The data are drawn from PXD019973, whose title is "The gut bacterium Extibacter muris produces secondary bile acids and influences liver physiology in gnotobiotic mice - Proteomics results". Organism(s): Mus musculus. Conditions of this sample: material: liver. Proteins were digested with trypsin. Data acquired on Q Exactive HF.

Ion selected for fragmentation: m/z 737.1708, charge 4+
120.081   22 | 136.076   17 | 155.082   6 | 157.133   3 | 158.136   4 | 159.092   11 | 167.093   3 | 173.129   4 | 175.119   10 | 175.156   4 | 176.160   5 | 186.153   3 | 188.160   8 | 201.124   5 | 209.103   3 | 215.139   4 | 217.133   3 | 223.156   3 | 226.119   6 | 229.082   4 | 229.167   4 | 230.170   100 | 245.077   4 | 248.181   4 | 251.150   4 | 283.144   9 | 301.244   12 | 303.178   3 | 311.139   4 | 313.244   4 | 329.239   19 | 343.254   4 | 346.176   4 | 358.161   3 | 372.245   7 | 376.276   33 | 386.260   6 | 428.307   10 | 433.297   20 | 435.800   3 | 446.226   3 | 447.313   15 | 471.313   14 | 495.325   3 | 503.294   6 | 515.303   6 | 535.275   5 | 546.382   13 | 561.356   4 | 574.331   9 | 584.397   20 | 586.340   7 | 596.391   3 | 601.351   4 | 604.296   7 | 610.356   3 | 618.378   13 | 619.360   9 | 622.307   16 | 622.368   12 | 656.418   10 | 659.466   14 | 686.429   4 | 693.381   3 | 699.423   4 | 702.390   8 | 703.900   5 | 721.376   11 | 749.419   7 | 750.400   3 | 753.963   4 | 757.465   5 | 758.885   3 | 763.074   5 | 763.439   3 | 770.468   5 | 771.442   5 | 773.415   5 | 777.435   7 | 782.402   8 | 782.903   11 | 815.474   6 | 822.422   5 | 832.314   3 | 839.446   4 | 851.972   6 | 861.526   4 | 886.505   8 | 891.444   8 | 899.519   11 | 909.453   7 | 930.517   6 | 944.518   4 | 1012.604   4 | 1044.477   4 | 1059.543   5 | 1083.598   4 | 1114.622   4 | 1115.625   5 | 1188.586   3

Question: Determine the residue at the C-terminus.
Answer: K, that is, lysine.

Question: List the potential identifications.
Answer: (+229.16)-VVLDDK(+229.16)DYFLFRDSDILGK(+229.16)
Reliability: 0.99
Next best: -

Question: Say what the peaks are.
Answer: 120.081 -> imm F | 136.076 -> imm Y | 230.170 -> cleaved tag | 301.244 -> a1 | 329.239 -> b1 | 376.276 -> y1 | 428.307 -> b2 | 433.297 -> y2 | 546.382 -> y3 | 622.368 -> b7++ | 656.418 -> b4 | 659.466 -> y4 | 703.900 -> b8++ | 757.465 -> y5-NH3 | 763.074 -> b15+++ | 771.442 -> b5 | 777.435 -> b9++ | 851.972 -> y12++ | 861.526 -> y6 | 1115.625 -> y8-NH3

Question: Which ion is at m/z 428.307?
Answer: The ion b2 gives the peak at m/z 428.307; it corresponds to the first 2 residues (VV), charge 1+.